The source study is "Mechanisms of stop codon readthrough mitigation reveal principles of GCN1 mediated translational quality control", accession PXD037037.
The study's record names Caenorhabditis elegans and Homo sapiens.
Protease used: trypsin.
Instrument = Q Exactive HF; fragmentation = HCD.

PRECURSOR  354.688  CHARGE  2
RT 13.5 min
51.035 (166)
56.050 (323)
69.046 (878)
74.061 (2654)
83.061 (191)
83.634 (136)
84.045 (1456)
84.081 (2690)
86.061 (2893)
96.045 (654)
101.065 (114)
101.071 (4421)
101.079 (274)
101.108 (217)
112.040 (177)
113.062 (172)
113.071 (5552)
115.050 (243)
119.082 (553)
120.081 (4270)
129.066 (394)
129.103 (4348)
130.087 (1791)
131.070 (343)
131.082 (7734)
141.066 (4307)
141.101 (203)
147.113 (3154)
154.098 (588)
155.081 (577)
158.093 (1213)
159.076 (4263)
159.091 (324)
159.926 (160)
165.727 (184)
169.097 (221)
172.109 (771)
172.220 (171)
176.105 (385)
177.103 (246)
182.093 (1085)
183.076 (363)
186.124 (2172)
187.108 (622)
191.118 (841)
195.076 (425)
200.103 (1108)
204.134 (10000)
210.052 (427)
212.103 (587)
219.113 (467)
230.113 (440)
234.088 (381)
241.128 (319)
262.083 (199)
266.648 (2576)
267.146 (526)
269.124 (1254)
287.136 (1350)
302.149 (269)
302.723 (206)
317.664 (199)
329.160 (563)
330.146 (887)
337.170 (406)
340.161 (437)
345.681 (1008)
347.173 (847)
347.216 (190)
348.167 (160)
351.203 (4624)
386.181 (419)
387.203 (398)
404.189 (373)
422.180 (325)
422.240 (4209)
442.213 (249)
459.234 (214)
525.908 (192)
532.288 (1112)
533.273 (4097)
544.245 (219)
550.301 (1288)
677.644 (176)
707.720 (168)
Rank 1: GTQAFGK (good)
PTMs: none | Chemical formula: C31H49N9O10 | Monoisotopic mass: 707.3602 Da | Intensity explained: 72% | Bonds covered: 5 of 6 | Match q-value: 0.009
Labelled peaks: y2 at 204.134 | a2 at 131.082 | y3 at 351.203 | Q immonium at 101.071 | y1-18 at 129.103 | b2-18 at 141.066 | F immonium at 120.081 | b2 at 159.076 | y4 at 422.240 | y5-17 at 533.273 | y1 at 147.113 | K-17 immonium at 84.081 | T immonium at 74.061 | y2-18 at 186.124 | y1-17 at 130.087 | Q-17 immonium at 84.045 | b3 at 287.136 | y5 at 550.301 | b3-18 at 269.124 | internal QA at 200.103 | precursor-18^2 at 345.681 | internal QAF at 347.173 | internal AF-28 at 191.118 | internal QA-28 at 172.109 | y2-17 at 187.108 | internal TQ-18 at 212.103 | internal AF at 219.113 | internal TQ at 230.113 | b4-18 at 340.161 | K immonium at 101.108 | y6-17^2 at 317.664